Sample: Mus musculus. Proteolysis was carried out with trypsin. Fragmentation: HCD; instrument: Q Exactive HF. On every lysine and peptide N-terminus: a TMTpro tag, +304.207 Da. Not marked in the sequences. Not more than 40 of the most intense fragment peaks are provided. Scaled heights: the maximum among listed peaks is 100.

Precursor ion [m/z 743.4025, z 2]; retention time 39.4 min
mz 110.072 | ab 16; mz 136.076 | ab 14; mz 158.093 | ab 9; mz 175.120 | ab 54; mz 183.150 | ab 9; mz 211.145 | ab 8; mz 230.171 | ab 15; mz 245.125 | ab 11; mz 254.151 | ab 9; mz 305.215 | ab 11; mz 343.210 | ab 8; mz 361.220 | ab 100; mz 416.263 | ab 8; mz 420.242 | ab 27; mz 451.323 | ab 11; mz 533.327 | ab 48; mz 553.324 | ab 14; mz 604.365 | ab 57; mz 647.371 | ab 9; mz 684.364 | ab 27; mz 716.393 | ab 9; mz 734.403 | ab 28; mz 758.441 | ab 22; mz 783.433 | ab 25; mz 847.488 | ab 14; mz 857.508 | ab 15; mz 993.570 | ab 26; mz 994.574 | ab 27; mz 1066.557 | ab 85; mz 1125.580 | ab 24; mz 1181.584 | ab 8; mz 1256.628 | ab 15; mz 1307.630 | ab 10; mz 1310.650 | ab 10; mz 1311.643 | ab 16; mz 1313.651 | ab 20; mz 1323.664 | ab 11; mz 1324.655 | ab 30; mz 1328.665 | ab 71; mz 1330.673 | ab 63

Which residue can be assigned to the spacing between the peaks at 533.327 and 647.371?
The interval measures 114.044 and matches asparagine (N), residue mass 114.043.

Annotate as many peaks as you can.
175.120  y1
361.220  y3
1066.557  y9
420.242  b1
533.327  b2
647.371  b3
734.403  b4
847.488  b5
1125.580  b7
158.093  y1-NH3
245.125  y2-NH3
343.210  y3-H2O
716.393  b4-H2O
136.076  Y immonium
305.215  intact tag

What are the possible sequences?
1) DINSLYDVSR | 99%

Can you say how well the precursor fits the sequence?
The computed m/z is 743.3971; the error is therefore +7.3 ppm.

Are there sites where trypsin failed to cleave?
Zero.

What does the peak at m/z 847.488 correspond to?
That's b5 at m/z 847.488, in other words the first 5 residues (DINSL), charge 1+.